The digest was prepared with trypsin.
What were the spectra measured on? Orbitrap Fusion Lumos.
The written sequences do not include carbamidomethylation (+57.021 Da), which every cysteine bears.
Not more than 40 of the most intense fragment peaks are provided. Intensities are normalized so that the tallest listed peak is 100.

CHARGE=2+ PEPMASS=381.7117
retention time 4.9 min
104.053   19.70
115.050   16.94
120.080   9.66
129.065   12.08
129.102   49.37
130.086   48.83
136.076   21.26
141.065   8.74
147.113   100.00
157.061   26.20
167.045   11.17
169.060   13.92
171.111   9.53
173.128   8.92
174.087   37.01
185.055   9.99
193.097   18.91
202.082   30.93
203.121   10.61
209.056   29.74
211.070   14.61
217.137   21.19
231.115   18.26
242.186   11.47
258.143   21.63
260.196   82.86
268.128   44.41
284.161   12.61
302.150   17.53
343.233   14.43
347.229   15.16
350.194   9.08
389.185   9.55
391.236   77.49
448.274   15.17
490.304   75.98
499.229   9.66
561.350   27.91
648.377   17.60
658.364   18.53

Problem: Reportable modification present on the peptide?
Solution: No, none.

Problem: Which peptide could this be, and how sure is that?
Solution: NSAVMLK [near certain, 99%]

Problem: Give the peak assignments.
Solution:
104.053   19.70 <imm. M>
115.050   16.94 <n/a>
120.080   9.66 <n/a>
129.065   12.08 <n/a>
129.102   49.37 <y1-H2O>
130.086   48.83 <y1-NH3>
136.076   21.26 <n/a>
141.065   8.74 <n/a>
147.113   100.00 <y1>
157.061   26.20 <n/a>
167.045   11.17 <n/a>
169.060   13.92 <n/a>
171.111   9.53 <int. AV>
173.128   8.92 <n/a>
174.087   37.01 <a2>
185.055   9.99 <b2-NH3>
193.097   18.91 <n/a>
202.082   30.93 <b2>
203.121   10.61 <int. VM-CO>
209.056   29.74 <n/a>
211.070   14.61 <n/a>
217.137   21.19 <n/a>
231.115   18.26 <int. VM>
242.186   11.47 <y2-H2O>
258.143   21.63 <int. SAV>
260.196   82.86 <y2>
268.128   44.41 <n/a>
284.161   12.61 <n/a>
302.150   17.53 <n/a>
343.233   14.43 <n/a>
347.229   15.16 <n/a>
350.194   9.08 <n/a>
389.185   9.55 <int. SAVM>
391.236   77.49 <y3>
448.274   15.17 <n/a>
490.304   75.98 <y4>
499.229   9.66 <n/a>
561.350   27.91 <n/a>
648.377   17.60 <y6>
658.364   18.53 <n/a>

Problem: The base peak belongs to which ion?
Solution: m/z 147.113 is assigned as y1, that is, the last residue (K), charge 1+.

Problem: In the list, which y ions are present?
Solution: y1, y2, y3, y4 and y6.

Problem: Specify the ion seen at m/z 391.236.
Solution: The peak at m/z 391.236 is y3: the last 3 residues (MLK), charge 1+.

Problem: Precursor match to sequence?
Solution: We calculate m/z 381.7126, so the error is -2.2 ppm.